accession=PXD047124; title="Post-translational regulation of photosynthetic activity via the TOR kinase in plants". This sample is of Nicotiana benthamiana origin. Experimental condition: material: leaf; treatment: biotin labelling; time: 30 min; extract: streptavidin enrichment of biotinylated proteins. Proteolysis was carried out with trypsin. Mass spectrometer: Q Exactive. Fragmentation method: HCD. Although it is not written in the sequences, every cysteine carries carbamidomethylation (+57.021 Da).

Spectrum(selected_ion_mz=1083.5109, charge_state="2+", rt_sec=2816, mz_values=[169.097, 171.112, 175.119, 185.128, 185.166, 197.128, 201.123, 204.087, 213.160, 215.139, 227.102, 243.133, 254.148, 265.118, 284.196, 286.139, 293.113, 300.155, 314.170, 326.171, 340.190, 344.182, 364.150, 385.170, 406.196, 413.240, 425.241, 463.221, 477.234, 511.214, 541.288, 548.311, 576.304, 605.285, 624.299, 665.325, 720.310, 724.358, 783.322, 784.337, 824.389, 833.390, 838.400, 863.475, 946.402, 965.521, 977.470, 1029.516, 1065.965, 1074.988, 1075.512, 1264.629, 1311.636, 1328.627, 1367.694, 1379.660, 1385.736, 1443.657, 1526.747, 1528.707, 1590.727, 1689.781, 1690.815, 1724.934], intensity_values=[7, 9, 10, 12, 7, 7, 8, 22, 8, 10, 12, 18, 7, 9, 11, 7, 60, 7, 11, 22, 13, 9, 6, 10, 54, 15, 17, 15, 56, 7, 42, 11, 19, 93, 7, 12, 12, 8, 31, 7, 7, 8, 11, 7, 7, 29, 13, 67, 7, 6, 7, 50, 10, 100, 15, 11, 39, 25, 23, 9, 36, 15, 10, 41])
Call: YELAVFDPSDPVLDPM[+15.9949]WR
Posterior probability: 70%
Competing matches: YELAVFDPSDPVLDPMW[+15.9949]R (25%)
The peaks do not settle the modification site.
Peaks accounted for under the best match: 175.119 y1+ | 605.285 y4+ | 720.310 y5+ | 833.390 y6+ | 1029.516 y8+ | 1328.627 y11+ | 1443.657 y12+ | 1590.727 y13+ | 1689.781 y14+ | 293.113 b2+ | 406.196 b3+ | 477.234 b4+ | 576.304 b5+ | 838.400 b7+ | 541.288 y4-CH4SO+ | 965.521 y8-CH4SO+ | 1264.629 y11-CH4SO+ | 1379.660 y12-CH4SO+ | 265.118 a2+ | 1074.988 prec-NH3++ | 171.112 internal AV | 185.128 internal LA | 185.166 internal VL-CO | 197.128 internal PV | 213.160 internal VL | 215.139 internal EL-CO | 243.133 internal EL | 284.196 internal LAV | 314.170 internal ELA | 326.171 internal LDP | 413.240 internal ELAV | 425.241 internal DPVL